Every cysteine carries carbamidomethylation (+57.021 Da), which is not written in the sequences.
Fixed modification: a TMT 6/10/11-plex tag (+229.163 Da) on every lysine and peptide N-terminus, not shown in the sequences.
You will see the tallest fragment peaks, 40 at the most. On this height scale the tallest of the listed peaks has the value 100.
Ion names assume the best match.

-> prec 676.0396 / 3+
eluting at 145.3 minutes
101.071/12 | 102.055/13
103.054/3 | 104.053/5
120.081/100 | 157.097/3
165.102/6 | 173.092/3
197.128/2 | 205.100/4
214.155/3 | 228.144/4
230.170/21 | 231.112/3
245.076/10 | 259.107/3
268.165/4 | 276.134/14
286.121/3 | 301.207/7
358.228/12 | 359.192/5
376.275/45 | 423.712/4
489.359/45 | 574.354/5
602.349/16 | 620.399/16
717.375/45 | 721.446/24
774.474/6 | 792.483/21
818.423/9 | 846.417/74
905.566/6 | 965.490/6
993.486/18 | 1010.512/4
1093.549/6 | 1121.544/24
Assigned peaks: 101.071 is Q immonium; 102.055 is E immonium; 104.053 is M immonium; 120.081 is F immonium; 173.092 is internal AT; 230.170 is tag ion; 245.076 is internal DE; 276.134 is internal FQ; 301.207 is b1+; 358.228 is b2+; 376.275 is y1+; 489.359 is y2+; 574.354 is a4+; 602.349 is b4+; 620.399 is y3+; 717.375 is b5+; 721.446 is y4+; 774.474 is y5-H2O+; 792.483 is y5+; 818.423 is a6+; 846.417 is b6+; 905.566 is y6+; 965.490 is a7+; 993.486 is b7+; 1093.549 is a8+; 1121.544 is b8+
Putative IDs:
  AGPFDEFQIATMLK (99%)
Molecular formula: C88[13C]8H150N18[15N]2O25S
Calculated monoisotopic mass: 2025.1011 Da
Mass error: -2.0 ppm
Matched intensity: 92%
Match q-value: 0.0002

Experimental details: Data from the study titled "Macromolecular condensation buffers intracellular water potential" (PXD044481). Origin (species): Mus musculus. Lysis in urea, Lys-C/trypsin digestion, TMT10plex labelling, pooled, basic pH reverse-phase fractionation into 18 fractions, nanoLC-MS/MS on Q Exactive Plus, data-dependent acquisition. Protein cleavage by trypsin. The data were collected using HCD fragmentation.